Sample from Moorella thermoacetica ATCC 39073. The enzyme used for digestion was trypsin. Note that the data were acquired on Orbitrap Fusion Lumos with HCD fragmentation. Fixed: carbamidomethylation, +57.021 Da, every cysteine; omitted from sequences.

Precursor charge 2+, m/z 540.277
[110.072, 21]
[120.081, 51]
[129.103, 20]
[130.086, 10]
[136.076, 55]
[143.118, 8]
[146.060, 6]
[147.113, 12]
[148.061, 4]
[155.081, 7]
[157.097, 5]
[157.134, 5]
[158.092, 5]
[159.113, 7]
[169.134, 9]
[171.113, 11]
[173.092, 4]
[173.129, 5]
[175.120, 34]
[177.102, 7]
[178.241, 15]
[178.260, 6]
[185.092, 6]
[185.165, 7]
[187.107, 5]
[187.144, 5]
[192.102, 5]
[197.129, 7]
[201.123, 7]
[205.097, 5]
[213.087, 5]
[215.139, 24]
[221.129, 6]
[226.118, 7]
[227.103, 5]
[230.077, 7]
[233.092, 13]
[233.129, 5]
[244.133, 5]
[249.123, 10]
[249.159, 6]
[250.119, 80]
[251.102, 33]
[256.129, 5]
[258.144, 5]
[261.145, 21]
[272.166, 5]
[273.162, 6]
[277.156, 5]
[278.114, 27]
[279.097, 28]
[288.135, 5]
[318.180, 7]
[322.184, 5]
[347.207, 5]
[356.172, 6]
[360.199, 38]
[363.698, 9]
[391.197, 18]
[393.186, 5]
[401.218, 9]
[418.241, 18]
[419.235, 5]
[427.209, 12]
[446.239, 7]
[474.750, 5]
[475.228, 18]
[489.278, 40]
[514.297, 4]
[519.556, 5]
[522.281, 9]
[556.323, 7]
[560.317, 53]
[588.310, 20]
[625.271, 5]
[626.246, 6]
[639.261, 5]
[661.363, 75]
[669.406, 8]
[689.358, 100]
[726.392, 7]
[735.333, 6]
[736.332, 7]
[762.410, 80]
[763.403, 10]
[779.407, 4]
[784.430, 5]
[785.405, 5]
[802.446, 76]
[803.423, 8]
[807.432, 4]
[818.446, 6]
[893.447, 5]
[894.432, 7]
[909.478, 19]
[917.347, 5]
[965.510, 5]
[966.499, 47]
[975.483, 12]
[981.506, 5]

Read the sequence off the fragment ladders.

Precursor m/z 540.277, charge 2+, neutral mass 1078.539 Da.

y ladder (C-terminus first), start = water + proton (19.018):
y1 175.120: +156.102 = R
y3 360.199: +185.079 = a gap that could be A + N, or G + Q
y4 475.228: +115.029 = D
y5 588.310: +113.082 = L/I
y6 689.358: +101.048 = T
y7 802.446: +113.088 = L/I
y8 965.510: +163.064 = Y
From the last y ion to the intact peptide (MH+): 114.04 = N

b ladder as read from the N-terminus, with a proton (1.007) as the base:
b2 278.114: +277.107 = a gap that could be N + Y
b3 391.197: +113.083 = L/I

That gives NYLTLD<gap 185.079>R; these steps do not settle the rest. L is written for L/I.

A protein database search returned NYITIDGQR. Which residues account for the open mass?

GQ weighs 185.080, for the gap of 185.079.
Total: 1078.541 Da calculated, 1078.539 Da from the precursor.

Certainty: almost certain
Peak assignments: 136.076 = immonium Y, 158.092 = y1-NH3, 175.120 = y1, 250.119 = a2, 278.114 = b2, 360.199 = y3, 391.197 = b3, 474.750 = y8-NH3²⁺, 475.228 = y4, 588.310 = y5, 689.358 = y6, 784.430 = y7-H2O, 785.405 = y7-NH3, 802.446 = y7, 965.510 = y8
Probably co-isolated: LGFTTAAAATR/2 at m/z 540.29, with 171.113 = b2, 318.180 = b3, 347.207 = y3, 418.241 = y4, 489.278 = y5, 560.317 = y6, 661.363 = y7, 762.410 = y8, 909.478 = y9, 966.499 = y10